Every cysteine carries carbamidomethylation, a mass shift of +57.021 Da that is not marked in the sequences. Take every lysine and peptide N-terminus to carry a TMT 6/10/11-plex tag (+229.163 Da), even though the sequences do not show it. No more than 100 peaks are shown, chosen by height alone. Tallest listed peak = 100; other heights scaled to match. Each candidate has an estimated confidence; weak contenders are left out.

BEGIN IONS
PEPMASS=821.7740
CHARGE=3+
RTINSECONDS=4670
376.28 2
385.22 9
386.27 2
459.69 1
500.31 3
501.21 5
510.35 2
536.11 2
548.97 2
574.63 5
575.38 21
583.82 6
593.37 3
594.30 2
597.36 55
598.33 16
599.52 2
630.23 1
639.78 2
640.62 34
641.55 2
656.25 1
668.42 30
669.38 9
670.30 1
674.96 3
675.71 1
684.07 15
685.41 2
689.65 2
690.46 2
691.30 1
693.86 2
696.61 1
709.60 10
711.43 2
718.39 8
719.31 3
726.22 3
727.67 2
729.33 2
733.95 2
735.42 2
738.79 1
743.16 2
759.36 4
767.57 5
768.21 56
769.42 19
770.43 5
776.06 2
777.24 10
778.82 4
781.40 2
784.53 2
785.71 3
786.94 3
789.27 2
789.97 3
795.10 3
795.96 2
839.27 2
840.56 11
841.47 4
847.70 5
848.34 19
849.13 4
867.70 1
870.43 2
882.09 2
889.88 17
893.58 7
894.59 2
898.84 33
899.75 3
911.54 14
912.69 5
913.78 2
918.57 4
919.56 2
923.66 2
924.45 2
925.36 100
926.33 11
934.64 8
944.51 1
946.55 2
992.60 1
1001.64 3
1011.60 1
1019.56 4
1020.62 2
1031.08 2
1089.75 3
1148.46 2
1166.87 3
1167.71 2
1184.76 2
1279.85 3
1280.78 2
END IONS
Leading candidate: NFGADALTFLSSVAATAPDPLR
Probability: 99%
Mods: only the fixed ones
Calculated monoisotopic mass: 2462.3008 Da
Matched intensity: 67%
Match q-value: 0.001
Neutral mass: 2462.300 Da
Stretches of unproven order: N1-L7, F9-S11, S12-V13, P20-R22
Peak labels: y3 (385.22), y3 isotope (386.27), y4 (500.31), y5 (597.36), y5 isotope (598.33), b10++ or y13-H2O++ (640.62), y6 (668.42), y6 isotope (669.38), b11++ (684.07), b13-H2O++ (768.21), y7 (769.42), y7 isotope (770.43), b13++ (777.24), y8 (840.56), y8 isotope (841.47), b15++ (848.34), y9-H2O (893.58), y9-H2O isotope (894.59), b16++ (898.84), y9 (911.54), y9 isotope (912.69), b7 (918.57), b7 isotope (919.56), b17-H2O++ (925.36), b8-H2O (1001.64), b8 (1019.56), b8 isotope (1020.62)

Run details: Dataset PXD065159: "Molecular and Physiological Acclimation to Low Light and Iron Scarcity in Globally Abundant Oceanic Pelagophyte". Sample from Pelagomonas calceolata. Cell pellets lysed, proteins reduced, alkylated, trypsin digested, C18 desalted, TMT10plex labelled with pooled reference channels, five sets fractionated by high-pH C18 and analysed on an LTQ Orbitrap Velos. Sample conditions: strain: CCMP1756; material: cells; medium: Aquil synthetic seawater; mixed conditions: iron replete, deplete and resupply at high and low light, day and night, plus pooled reference; fraction: 10. The peptides result from digestion with trypsin. Setup: LTQ Orbitrap Velos, CID. Fragment masses are of low resolution, good to about 0.5 m/z.